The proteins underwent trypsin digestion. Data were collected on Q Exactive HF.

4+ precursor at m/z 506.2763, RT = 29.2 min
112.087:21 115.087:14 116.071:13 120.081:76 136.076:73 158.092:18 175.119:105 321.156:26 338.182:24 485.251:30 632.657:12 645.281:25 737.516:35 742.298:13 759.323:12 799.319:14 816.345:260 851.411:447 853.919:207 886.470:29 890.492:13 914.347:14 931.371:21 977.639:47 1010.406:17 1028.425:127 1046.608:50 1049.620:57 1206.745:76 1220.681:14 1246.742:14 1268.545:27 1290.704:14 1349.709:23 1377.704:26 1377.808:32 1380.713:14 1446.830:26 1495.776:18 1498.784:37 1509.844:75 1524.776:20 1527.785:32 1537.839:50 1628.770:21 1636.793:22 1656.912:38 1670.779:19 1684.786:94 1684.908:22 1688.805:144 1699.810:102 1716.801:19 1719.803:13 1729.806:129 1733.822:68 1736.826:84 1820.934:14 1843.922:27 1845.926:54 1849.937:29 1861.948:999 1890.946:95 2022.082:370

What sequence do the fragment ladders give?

The neutral mass is 2021.076 Da for the 4+ precursor at m/z 506.2763.

y-ion series, C-terminus onward, starting at 19.018 (water plus a proton):
y1 175.119: +156.101 = R
y2 338.182: +163.063 = Y
y3 485.251: +147.069 = F
y4 645.281: +160.030 = C(+57.02)
y5 759.323: +114.042 = N
y6 816.345: +57.022 = G
y7 931.371: +115.026 = D
y8 1028.425: +97.054 = P
Subtracting the last y ion from MH+: 993.66 = unidentified residues

The b series goes from the N-terminus, and its starting value is a proton (1.007):
b1 737.516: +736.509 = K(+304.21) with the terminal +304.21
b(n) 1206.745: +469.229 = unidentified residues
b(n) 1377.808: +171.063 = a gap, perhaps G + N
b(n) 1537.839: +160.031 = C(+57.02)
b(n) 1684.908: +147.069 = F
Remaining mass between the last b ion and MH+ - H2O: 319.16 = a gap, perhaps R + Y

From b 737.516, y 1028.425 and the neutral mass: 257.15 = a gap, perhaps R + T

Combined: (+304.21)-K(+304.21)[257.15 Da]PDGNC(+57.02)FYR. These steps give only the mass of each gap.

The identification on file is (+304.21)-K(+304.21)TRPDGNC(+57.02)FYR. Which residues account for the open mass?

The gap of 257.15 is TR, calculated 257.149.
The whole peptide comes to 2021.076 Da, against 2021.076 measured.

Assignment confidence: confident, 99%
Explained peaks: 175.12 y1, 338.18 y2, 485.25 y3, 645.28 y4, 759.32 y5, 816.35 y6, 931.37 y7, 1028.43 y8, 737.52 b1, 1206.75 b5, 1377.81 b7, 1537.84 b8, 1684.91 b9, 158.09 y1-NH3, 321.16 y2-NH3, 742.30 y5-NH3, 799.32 y6-NH3, 914.35 y7-NH3, 1010.41 y8-H2O, 1268.55 y10-NH3, 977.64 b3-NH3, 1246.74 b6-NH3, 1509.84 a8, 1656.91 a9, 2022.08 precursor, 112.09 R-NH3 immonium, 120.08 F immonium, 136.08 Y immonium